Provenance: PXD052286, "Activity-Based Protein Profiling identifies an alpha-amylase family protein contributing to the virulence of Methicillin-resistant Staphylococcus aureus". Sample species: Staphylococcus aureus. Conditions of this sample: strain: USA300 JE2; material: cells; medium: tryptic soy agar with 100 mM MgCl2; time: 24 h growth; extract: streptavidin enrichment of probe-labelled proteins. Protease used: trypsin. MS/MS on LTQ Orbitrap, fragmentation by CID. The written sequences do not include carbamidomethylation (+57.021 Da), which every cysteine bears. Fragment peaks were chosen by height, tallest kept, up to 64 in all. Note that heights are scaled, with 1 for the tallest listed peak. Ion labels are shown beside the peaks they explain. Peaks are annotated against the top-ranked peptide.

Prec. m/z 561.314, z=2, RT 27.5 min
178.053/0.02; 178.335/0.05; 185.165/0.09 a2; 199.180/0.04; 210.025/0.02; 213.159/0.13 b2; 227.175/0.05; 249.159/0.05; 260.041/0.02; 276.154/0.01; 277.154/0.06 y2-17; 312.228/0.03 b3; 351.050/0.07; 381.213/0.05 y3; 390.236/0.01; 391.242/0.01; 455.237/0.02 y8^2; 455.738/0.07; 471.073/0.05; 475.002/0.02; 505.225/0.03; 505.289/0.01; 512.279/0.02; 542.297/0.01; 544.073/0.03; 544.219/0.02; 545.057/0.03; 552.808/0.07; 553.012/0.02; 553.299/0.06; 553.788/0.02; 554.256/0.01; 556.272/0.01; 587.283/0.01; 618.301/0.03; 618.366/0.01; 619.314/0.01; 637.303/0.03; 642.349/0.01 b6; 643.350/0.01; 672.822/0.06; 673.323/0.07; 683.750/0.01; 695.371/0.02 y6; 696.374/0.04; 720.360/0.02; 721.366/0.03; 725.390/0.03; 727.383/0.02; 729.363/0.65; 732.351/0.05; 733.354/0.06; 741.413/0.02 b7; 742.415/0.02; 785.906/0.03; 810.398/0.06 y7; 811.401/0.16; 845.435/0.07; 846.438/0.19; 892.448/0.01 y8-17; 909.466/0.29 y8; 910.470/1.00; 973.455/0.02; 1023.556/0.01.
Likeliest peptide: VIVDNTVSFK [99%]
Theoretical neutral mass: 1120.6128 Da | Explained intensity: 18% | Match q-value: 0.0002 | Taxon: Staphylococcus aureus | Measured neutral mass: 1120.613 Da